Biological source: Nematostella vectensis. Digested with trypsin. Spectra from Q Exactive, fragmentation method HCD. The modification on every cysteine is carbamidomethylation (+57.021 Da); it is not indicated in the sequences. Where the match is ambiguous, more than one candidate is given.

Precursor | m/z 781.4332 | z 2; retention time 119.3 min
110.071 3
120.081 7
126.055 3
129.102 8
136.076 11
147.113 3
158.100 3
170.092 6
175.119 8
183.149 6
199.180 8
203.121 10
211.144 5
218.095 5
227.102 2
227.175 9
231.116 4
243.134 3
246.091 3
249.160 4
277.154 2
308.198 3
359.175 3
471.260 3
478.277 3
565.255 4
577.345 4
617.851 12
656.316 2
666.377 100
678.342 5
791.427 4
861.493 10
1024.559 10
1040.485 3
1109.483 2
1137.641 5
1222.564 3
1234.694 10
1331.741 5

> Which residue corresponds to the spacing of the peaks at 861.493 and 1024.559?
Measured gap 163.066 versus residue mass 163.063: a match to tyrosine (Y).

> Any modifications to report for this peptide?
None.

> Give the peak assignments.
175.119 = y(1), 478.277 = y(4), 577.345 = y(5), 861.493 = y(8), 1024.559 = y(9), 1137.641 = y(10), 1234.694 = y(11), 617.851 = y(11)(2+), 1331.741 = y(12), 666.377 = y(12)(2+), 231.116 = b(2), 203.121 = a(2), 183.149 = int. PL-CO, 211.144 = int. PL, 249.160 = int. LY-CO, 277.154 = int. LY, 308.198 = int. PPL, 471.260 = int. PPLY, 120.081 = imm. F, 136.076 = imm. Y

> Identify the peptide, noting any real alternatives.
MVPPLYGNIVGFVR [99%]